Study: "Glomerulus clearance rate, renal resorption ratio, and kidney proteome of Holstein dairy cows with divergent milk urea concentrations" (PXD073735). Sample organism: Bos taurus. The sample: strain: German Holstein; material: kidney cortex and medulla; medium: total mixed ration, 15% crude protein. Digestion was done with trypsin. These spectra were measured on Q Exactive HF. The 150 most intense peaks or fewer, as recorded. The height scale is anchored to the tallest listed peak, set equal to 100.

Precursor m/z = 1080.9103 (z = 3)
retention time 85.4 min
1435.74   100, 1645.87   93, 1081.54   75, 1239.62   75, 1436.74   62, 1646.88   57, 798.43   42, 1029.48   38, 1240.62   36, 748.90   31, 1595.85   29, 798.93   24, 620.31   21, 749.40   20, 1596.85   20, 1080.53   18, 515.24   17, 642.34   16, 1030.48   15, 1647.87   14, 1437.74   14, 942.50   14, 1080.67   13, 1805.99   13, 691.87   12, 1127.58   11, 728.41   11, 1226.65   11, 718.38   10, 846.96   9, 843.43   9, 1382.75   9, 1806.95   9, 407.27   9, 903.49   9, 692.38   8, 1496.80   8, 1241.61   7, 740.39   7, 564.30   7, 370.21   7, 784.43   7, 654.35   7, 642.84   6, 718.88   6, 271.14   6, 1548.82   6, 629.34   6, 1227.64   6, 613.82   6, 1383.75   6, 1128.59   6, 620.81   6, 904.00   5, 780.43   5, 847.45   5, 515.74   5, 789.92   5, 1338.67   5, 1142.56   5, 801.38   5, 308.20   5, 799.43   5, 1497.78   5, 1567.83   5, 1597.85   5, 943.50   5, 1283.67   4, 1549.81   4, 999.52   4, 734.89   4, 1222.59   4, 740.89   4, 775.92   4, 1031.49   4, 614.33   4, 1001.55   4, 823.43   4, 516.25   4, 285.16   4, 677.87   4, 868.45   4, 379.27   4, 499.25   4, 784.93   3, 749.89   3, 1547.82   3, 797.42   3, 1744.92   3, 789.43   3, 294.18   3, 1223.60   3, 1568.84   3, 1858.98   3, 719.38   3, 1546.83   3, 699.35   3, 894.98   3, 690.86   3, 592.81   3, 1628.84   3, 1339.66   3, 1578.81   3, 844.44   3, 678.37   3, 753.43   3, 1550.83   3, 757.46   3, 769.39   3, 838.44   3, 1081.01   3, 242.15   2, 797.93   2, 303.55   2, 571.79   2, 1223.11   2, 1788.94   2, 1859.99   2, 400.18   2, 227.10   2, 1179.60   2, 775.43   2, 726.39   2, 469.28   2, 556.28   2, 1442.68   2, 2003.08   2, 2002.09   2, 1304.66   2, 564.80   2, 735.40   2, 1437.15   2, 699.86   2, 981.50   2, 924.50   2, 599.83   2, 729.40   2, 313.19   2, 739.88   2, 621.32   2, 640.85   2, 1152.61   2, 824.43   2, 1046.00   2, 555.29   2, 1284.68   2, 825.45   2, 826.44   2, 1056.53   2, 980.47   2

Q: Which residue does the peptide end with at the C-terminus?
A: It is arginine (R).

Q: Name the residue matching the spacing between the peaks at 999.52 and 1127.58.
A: The gap comes to 128.06. The residue that fits is glutamine (Q), residue mass 128.06.

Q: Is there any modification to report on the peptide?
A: Negative.

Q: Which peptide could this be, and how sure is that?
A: KYSHLVDVGQVGVNVPIPVPLPMFSFTGSR
Confidence in the match: secure, 99%
Other possibilities: none close

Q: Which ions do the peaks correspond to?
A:
1435.74	y13
1645.87	y15
1239.62	y11
1436.74	y13 iso1
1646.88	y15 iso1
798.43	b15(2+)
1029.48	y9
1240.62	y11 iso1
748.90	b14(2+)
1595.85	b15
798.93	b15(2+) iso1
620.31	y11(2+)
749.40	b14(2+) iso1
1596.85	b15 iso1
515.24	y9(2+)
642.34	b12(2+)
1030.48	y9 iso1
1647.87	y15 iso2
1437.74	y13 iso2
942.50	b8
1805.99	b17
691.87	b13(2+)
1127.58	b10
728.41	b6
1226.65	b11
718.38	y13(2+)
846.96	b16(2+)
843.43	b7
1382.75	b13
407.27	int(VPIP)
903.49	b17(2+)
692.38	b13(2+) iso1
740.39	b14-NH3(2+)
564.30	b10(2+)
370.21	int(VGVN)
642.84	b12(2+) iso1
718.88	y13(2+) iso1
271.14	int(GVN)
1548.82	y14
629.34	b5
613.82	b11(2+)
1383.75	b13 iso1
1128.59	b10 iso1
620.81	y11(2+) iso1
904.00	b17(2+) iso1
515.74	y9(2+) iso1
789.92	b15-NH3(2+)
1338.67	y12
1142.56	y10
801.38	y7
308.20	int(PIP)
799.43	b15(2+) iso2
1597.85	b15 iso2
943.50	b8 iso1
1283.67	b12
999.52	b9
1222.59	y11-NH3
740.89	b14-NH3(2+) iso1
1031.49	y9 iso2
1001.55	b19(2+)
823.43	y15(2+)
516.25	b4
285.16	int(VGQ)
1547.82	y29-H2O(2+)
1744.92	y16
789.43	b15-H2O(2+)
294.18	int(PVP)
1223.60	y11-NH3 iso1
1858.98	y17
719.38	y13(2+) iso2
894.98	b17-NH3(2+)
1628.84	y15-NH3
844.44	b7 iso1
838.44	b16-NH3(2+)
571.79	y10(2+)
1859.99	y17 iso1
400.18	int(DVGQ)
2002.09	b19
564.80	b10(2+) iso1
981.50	b9-H2O
924.50	b8-H2O
313.19	int(VNV)
739.88	b14-H2O(2+)
621.32	y11(2+) iso2
555.29	b10-H2O(2+)
1284.68	b12 iso1

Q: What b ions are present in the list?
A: b4, b5, b6, b7, b8, b9, b10, b11, b12, b13, b14, b15, b16, b17 and b19.

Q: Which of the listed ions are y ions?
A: y7, y9, y10, y11, y12, y13, y14, y15, y16 and y17.